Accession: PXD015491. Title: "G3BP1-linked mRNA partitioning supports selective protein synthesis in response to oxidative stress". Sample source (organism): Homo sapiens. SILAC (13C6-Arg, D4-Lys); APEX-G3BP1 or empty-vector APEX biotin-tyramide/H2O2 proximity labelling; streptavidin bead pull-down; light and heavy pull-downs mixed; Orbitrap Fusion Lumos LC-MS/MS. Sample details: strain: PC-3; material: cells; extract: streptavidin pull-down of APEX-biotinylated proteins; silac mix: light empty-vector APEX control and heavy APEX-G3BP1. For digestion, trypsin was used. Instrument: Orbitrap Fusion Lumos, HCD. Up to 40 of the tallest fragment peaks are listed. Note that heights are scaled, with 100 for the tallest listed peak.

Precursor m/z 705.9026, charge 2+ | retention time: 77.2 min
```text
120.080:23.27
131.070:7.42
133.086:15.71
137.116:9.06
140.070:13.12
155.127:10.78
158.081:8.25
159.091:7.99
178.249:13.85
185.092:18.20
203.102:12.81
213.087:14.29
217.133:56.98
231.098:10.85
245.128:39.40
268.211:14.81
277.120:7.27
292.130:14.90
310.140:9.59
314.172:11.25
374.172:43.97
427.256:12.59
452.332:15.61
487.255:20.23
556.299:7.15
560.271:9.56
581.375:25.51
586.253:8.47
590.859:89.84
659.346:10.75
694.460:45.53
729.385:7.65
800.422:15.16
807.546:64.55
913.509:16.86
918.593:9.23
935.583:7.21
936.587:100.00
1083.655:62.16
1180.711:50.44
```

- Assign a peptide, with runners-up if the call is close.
  ETPFELIEALLK(+8.01)
Confidence: confident

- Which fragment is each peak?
  immonium F at 120.08, y1-H2O+ at 137.12, y1+ at 155.13, a2+ at 203.10, b2-H2O+ at 213.09, int(PF-CO) at 217.13, b2+ at 231.10, int(PF) at 245.13, y2+ at 268.21, int(FE) at 277.12, b3-H2O+ at 310.14, int(IEA) at 314.17, int(PFE) at 374.17, int(LIEA) at 427.26, y4+ at 452.33, int(PFEL) at 487.26, y5+ at 581.38, b5-H2O+ at 586.25, y10++ at 590.86, y6+ at 694.46, int(PFELIE) at 729.39, y7+ at 807.55, y8+ at 936.59, y9+ at 1083.66, y10+ at 1180.71

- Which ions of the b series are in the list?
  b2.

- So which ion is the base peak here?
  You are looking at y8+ at m/z 936.587, which corresponds to the last 8 residues (ELIEALLK), charge 1+.

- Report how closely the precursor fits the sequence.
  Computed m/z 705.9021, giving +0.6 ppm error.

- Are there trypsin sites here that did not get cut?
  No site was missed.